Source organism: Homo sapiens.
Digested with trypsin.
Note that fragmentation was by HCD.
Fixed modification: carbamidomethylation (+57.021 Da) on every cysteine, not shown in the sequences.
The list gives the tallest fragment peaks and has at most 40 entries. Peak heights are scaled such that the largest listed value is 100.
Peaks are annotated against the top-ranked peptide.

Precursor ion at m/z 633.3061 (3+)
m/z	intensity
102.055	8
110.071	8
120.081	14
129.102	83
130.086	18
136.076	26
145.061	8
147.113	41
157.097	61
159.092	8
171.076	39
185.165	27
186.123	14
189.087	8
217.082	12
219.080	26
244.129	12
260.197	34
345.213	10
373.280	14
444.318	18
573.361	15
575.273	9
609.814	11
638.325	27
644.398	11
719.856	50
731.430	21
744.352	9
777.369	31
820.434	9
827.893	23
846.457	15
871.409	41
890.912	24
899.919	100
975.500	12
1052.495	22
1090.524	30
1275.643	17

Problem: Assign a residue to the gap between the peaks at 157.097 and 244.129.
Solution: A difference of 87.032 is observed; it matches serine (S), residue mass 87.032.

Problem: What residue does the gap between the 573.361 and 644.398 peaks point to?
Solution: The interval measures 71.037 and matches alanine (A), residue mass 71.037.

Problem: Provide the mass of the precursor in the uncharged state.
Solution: Result 1896.896 Da; calc: (m/z − 1.00728) × 3.

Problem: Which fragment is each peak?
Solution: 899.92 [y17++] | 129.10 [a2] | 157.10 [b2] | 719.86 [y13++] | 871.41 [y16++] | 147.11 [y1] | 171.08 [internal-ST-H2O] | 260.20 [y2] | 777.37 [y14++] | 1090.52 [y10] | 638.33 [y12++] | 136.08 [immonium Y] | 890.91 [y17-H2O++] | 827.89 [y15++] | 731.43 [y7] | 444.32 [y4] | 130.09 [y1-NH3] | 1275.64 [y12] | 846.46 [y8] | 573.36 [y5] | 186.12 [internal-GK] | 373.28 [y3] | 975.50 [y9] | 244.13 [b3] | 217.08 [internal-TD] | 609.81 [y11++] | 644.40 [y6] | 189.09 [internal-ST] | 145.06 [internal-GS] | 102.06 [immonium E]

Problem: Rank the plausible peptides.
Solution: VGSTDYGKDEDSAEALLK
Match confidence: near certain, 99%
Also possible: nothing close

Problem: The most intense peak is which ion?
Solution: The annotation at m/z 899.919 is y17++, which stands for the last 17 residues (GSTDYGKDEDSAEALLK), charge 2+.

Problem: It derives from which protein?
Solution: Spectrin alpha chain, non-erythrocytic 1 (SPTAN1, Q13813), residues 913 to 930.

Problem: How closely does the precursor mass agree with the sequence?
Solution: The calculated m/z comes out at 633.3057, for an error of +0.6 ppm.

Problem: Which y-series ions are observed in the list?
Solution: y1, y2, y3, y4, y5, y6, y7, y8, y9, y10, y11, y12, y13, y14, y15, y16 and y17.